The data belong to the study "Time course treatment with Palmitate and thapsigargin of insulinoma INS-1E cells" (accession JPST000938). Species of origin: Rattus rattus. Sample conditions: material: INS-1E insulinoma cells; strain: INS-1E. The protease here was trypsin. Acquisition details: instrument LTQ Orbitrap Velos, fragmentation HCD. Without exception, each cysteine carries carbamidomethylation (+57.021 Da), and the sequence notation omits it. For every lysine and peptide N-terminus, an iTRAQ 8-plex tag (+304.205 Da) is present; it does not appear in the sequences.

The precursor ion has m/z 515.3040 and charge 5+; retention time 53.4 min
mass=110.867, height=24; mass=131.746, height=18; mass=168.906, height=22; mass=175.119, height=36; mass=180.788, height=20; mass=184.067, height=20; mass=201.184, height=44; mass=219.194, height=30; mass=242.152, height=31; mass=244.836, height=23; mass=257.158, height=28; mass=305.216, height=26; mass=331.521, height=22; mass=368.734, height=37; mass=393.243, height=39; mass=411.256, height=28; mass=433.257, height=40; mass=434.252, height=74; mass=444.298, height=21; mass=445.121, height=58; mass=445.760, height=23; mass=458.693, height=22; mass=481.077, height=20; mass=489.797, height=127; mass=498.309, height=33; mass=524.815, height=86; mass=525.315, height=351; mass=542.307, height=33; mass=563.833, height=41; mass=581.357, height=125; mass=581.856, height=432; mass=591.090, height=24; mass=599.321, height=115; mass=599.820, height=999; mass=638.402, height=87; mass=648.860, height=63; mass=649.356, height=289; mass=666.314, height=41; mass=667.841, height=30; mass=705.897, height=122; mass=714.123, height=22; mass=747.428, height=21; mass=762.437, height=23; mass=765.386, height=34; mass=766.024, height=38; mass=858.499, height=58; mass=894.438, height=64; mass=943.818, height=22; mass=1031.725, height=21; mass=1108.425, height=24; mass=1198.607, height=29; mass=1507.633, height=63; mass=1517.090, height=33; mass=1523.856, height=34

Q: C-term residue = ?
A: It is lysine (K).

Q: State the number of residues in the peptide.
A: It contains 17 residues.

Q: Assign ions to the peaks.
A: 368.734 is y3(2+) +ERK, 433.257 is y4(2+) +E, 489.797 is y5(2+) +L, 525.315 is y6(2+) +A, 581.856 is y7(2+) +L, 638.402 is y8(2+) +I, 858.499 is y12(2+), 434.252 is b1 +E, 542.307 is b7(2+), 599.820 is b8(2+) +D, 649.356 is b9(2+) +V, 705.897 is b10(2+) +I, 1523.856 is b11 +L, 762.437 is b11(2+), 666.314 is int PRAPED, 305.216 is tag ion

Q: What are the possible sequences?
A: EVPRAPEDVILALEERK
Certainty: 99%

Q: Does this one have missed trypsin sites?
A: 2 missed: after R4 and R16.